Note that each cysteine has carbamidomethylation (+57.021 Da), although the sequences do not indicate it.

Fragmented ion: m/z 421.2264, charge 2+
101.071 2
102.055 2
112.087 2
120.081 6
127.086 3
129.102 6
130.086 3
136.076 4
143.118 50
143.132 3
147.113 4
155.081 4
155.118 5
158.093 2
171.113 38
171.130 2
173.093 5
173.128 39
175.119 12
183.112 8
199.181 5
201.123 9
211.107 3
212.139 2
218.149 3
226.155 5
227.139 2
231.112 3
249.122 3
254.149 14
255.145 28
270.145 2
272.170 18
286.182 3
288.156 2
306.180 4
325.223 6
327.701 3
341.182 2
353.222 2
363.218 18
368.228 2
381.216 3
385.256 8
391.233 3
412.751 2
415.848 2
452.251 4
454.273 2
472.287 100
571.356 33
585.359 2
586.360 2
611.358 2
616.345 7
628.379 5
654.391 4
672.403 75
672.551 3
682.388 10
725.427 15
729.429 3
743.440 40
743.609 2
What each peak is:
- 102.055: a1
- 120.081: imm. F
- 129.102: y1-H2O
- 130.086: y1-NH3
- 136.076: imm. Y
- 147.113: y1
- 201.123: y2-NH3
- 218.149: y2
- 249.122: a2
- 381.216: y3
- 452.251: y4
Proposed peptides:
* EFIAYAK (90%)
Elemental formula: C41H60N8O11
Precursor error: +0.1 ppm
Share of listed intensity explained: 7%
Cleavages seen: 4 of 6
From protein: Extra-cytoplasmatic solute receptor (bug, Q1LFC4)

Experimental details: Organism: Cupriavidus metallidurans CH34. Sample conditions: medium: Tris-buffered mineral salt medium with sodium gluconate. The protease used was trypsin. Fragmentation was carried out by HCD, with Orbitrap Exploris 480 as the instrument.